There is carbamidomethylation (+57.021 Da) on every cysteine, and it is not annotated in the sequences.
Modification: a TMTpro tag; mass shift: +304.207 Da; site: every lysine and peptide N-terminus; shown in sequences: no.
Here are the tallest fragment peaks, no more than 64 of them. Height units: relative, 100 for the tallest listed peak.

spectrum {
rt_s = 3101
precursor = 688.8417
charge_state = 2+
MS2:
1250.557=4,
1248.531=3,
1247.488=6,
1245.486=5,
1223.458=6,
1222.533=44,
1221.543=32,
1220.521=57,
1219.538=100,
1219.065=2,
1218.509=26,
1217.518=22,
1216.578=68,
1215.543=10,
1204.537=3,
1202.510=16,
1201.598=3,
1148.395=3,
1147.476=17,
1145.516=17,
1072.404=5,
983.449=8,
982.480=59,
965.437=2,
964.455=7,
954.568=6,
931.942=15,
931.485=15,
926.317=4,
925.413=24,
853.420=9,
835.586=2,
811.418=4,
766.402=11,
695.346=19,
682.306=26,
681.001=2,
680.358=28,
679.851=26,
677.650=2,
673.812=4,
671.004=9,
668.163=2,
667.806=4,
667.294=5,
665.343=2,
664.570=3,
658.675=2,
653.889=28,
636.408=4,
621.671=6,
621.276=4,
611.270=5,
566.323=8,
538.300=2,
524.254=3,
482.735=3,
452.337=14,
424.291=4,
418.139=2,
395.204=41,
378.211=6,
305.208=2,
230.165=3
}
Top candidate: FNEASEYGR - 0.99
Modified residues: only the fixed ones; Formula: C54[13C]7H90N14[15N]2O20; Calculated monoisotopic mass: 1375.6693 Da; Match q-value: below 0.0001; Source protein: Phosphate transport system permease protein (KY5_3810, A0A291QB87); Location: 296-304; Protein's organism: Streptomyces formicae; Order taken from the database: G8-R9
Fragment ions: 395.204 y3, 524.254 y4, 611.270 y5, 682.306 y6, 925.413 y8, 566.323 b2, 695.346 b3, 766.402 b4, 853.420 b5, 982.480 b6, 1145.516 b7, 964.455 b6-H2O, 965.437 b6-NH3, 424.291 a1, 679.851 precursor-H2O^2, 305.208 cleaved tag, 680.358 precursor-H2O^2 M+1

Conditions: Origin (species): Streptomyces formicae. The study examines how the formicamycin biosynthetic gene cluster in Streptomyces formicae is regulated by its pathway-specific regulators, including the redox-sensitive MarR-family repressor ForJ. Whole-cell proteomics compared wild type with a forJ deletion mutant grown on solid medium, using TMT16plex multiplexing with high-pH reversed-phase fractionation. Sample conditions: material: whole-cell biomass; medium: SFM agar; time: 5 days growth. Digestion of the proteins employed trypsin. MS instrument: Orbitrap Eclipse | fragmentation: CID.